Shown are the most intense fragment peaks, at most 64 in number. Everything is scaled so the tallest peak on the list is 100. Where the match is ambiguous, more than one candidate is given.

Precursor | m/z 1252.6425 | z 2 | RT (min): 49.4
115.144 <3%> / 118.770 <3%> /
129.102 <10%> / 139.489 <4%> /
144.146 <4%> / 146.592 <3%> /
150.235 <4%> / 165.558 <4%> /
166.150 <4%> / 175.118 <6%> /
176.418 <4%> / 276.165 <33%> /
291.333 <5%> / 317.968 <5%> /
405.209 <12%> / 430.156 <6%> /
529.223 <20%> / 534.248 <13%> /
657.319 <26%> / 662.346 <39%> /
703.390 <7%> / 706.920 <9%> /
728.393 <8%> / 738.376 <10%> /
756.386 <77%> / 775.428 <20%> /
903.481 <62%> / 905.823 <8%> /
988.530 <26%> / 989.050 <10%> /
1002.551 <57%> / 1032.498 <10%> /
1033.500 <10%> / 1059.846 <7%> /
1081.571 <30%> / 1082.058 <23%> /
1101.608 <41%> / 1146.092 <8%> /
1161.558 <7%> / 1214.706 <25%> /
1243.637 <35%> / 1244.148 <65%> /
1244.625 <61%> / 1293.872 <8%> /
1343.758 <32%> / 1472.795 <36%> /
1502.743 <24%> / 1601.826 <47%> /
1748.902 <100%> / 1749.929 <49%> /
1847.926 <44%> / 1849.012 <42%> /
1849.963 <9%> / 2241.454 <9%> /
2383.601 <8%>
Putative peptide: VNEGEKVFEEEIVVQIKEETR (prob. 99%)
Elemental formula: C109H178N28O39; Monoisotopic mass: 2503.2806 Da; Bond coverage: 17 of 20; From protein: Radial spoke head protein 9 homolog (RSPH9, Q9H1X1); Location: 119-139; Protein's organism: Homo sapiens; Residues the ladder does not order: V1-N2, G4-E5, F8-E9
Annotation:
175.12 → y1
276.17 → y2
405.21 → y3
430.16 → int. NEGE
529.22 → b5
534.25 → y4
657.32 → b6
662.35 → y5
728.39 → y12-NH3++
738.38 → b7-H2O
756.39 → b7
775.43 → y6
903.48 → y7
988.53 → y16++
1002.55 → y8
1032.50 → b9
1033.50 → b9 isotope
1081.57 → y18++
1101.61 → y9
1146.09 → y19++
1161.56 → b10
1214.71 → y10
1243.64 → precursor-H2O++
1244.15 → precursor-NH3++
1343.76 → y11
1472.80 → y12
1502.74 → b13
1601.83 → b14
1748.90 → y14

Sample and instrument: Derived from Homo sapiens. For digestion, trypsin was used. Frag. method: HCD.